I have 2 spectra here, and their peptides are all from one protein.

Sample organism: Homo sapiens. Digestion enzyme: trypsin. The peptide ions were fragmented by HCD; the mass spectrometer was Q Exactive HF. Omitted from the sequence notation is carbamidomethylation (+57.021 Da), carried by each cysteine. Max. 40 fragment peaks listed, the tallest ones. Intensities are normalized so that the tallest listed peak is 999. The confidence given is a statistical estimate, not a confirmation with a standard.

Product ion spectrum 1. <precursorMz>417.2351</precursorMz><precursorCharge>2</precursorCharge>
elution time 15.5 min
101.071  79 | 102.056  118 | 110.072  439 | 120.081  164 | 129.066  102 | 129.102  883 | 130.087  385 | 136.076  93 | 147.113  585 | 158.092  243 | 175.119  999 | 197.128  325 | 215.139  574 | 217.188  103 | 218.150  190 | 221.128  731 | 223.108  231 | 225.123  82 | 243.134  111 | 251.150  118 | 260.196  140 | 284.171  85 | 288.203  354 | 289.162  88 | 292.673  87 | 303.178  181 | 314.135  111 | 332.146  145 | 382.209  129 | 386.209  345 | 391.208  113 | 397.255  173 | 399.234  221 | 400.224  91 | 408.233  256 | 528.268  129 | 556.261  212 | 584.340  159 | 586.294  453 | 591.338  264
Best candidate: EIGHHLK
ID confidence: 95%
Labelled peaks:
ion	m/z
a1	102.056
imm(H)	110.072
y1-H2O	129.102
y1-NH3	130.087
y1	147.113
a2	215.139
b2-H2O	225.123
b2	243.134
y2	260.196
internal GHH	332.146
y3	397.255
parent-H2O²⁺	408.233
b5-H2O	556.261
y5	591.338

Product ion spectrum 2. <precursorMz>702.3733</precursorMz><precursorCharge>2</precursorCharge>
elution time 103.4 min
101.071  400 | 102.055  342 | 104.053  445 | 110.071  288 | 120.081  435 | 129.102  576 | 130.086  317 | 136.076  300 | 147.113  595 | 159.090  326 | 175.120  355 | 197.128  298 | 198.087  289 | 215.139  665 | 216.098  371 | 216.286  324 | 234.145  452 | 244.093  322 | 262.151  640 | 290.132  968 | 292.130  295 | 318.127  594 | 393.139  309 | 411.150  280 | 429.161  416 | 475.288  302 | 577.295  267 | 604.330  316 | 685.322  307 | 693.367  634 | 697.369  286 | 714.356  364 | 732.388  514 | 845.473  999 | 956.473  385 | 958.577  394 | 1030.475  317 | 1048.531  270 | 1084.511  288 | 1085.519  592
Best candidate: QSTEILQELQSK
ID confidence: 99%
Labelled peaks:
ion	m/z
a1	101.071
imm(E)	102.055
y1-H2O	129.102
y1-NH3	130.086
y1	147.113
b2-H2O	198.087
b2	216.098
y2	234.145
internal STE	318.127
b4-NH3	429.161
y4	475.288
y5	604.330
parent-H2O²⁺	693.367
y6	732.388
y7	845.473

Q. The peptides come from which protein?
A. Endophilin-A3 (SH3GL3, Q99963).

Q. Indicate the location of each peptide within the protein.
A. EIGHHLK (153-159), QSTEILQELQSK (228-239).

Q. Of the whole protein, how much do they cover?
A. Covered residues: 19/347 (5%).